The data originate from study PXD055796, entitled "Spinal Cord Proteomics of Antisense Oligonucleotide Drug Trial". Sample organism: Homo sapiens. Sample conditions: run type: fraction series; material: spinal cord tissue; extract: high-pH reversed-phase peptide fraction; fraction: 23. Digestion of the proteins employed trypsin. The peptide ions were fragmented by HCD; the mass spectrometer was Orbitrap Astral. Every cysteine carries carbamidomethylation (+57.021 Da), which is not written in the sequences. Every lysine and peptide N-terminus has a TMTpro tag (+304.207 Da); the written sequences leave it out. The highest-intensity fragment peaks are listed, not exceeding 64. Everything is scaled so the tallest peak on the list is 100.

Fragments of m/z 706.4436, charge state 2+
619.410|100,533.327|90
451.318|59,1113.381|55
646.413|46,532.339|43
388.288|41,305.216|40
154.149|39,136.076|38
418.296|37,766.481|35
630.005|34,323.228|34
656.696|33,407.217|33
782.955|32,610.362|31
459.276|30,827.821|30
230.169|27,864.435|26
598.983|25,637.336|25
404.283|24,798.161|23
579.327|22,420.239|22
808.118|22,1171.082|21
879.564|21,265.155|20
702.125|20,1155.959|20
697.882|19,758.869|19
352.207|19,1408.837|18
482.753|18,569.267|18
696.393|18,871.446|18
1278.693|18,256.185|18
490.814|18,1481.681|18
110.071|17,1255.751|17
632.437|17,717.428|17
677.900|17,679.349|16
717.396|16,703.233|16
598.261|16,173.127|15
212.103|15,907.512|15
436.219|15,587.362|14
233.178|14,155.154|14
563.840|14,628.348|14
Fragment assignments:
451.318  y1 +K
619.410  y3 +PA
766.481  y4 +F
879.564  y5 +I
418.296  b1 +I
533.327  b2 +D
646.413  b3 +I
305.216  whole tag
Top candidate: IDIFPAK
Match probability: 0.90
Close rivals: LDIFAPK, 0.05
Another sequence also explains some of the peaks.
PTMs: only the fixed ones
Chemical formula: C55[13C]14H112N10[15N]4O16
Precursor error: -0.4 ppm
Share of listed intensity explained: 25%
Bonds covered: 5 of 6
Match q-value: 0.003
Protein match: 1-phosphatidylinositol 4,5-bisphosphate phosphodiesterase gamma-1 (PLCG1, P19174)
Residues: 1209-1215
Observed mass: 1410.873 Da